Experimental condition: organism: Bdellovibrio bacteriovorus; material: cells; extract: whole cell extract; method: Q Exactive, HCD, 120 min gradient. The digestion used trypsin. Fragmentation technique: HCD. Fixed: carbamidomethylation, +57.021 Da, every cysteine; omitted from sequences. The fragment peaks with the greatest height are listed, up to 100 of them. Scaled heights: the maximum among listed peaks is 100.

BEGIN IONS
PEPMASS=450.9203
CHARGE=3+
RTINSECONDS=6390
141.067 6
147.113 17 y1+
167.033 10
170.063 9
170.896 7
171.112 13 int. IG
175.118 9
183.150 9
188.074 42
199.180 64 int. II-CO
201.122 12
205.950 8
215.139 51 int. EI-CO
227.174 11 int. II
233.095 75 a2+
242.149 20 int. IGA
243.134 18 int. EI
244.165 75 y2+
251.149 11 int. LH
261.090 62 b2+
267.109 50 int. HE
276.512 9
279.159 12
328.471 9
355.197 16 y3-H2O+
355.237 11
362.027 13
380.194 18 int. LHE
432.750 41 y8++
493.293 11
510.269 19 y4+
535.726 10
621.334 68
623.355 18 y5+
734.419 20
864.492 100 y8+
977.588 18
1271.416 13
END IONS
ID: MEIIGALLHEPK
Confidence in the match: confident, 99%
Competing matches: nothing close
Precursor error: +1.0 ppm; Backbone bonds with an ion: 6 of 11; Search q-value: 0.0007